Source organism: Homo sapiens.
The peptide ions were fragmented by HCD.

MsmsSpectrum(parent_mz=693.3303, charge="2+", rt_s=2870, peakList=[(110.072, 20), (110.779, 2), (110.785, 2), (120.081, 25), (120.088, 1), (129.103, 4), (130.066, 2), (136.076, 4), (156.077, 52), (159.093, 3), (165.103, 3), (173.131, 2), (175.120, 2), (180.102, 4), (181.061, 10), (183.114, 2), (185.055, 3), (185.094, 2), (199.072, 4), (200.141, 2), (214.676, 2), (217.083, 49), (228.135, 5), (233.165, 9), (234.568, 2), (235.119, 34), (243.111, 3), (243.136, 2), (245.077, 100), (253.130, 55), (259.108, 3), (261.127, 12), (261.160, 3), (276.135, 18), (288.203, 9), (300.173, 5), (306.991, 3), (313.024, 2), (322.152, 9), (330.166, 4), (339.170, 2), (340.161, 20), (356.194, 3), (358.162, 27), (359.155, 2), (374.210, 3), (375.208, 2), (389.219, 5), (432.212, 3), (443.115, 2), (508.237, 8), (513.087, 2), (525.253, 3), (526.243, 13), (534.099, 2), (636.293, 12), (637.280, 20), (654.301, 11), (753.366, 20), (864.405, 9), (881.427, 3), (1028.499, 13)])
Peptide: DEIFQVQWSPH
Posterior probability: 99%
Lower-ranked matches: none
Molecular formula: C64H88N16O19; Monoisotopic mass: 1384.6412 Da; Precursor error: +3.5 ppm; Protein: Histone-binding protein RBBP4 (RBBP4, Q09028); Protein's organism: Homo sapiens; Precursor neutral mass: 1384.646 Da; Order not fixed by the main ion series: D1-E2
Fragment assignments: 110.07 (imm(H)), 120.08 (imm(F)), 156.08 (y1), 159.09 (imm(W)), 185.09 (internal-SP), 200.14 (internal-QV-CO), 217.08 (a2), 228.14 (internal-QV), 233.17 (internal-IF-CO), 235.12 (y2-H2O), 243.14 (internal-EI), 245.08 (b2), 253.13 (y2), 261.16 (internal-IF), 276.14 (internal-FQ), 322.15 (y3-H2O), 330.17 (a3), 340.16 (y3), 356.19 (internal-QVQ), 358.16 (b3), 389.22 (internal-IFQ), 432.21 (y7-H2O(2+)), 508.24 (y4-H2O), 526.24 (y4), 636.29 (y5-H2O), 637.28 (y5-NH3), 654.30 (y5), 753.37 (y6), 864.41 (y7-NH3), 881.43 (y7), 1028.50 (y8)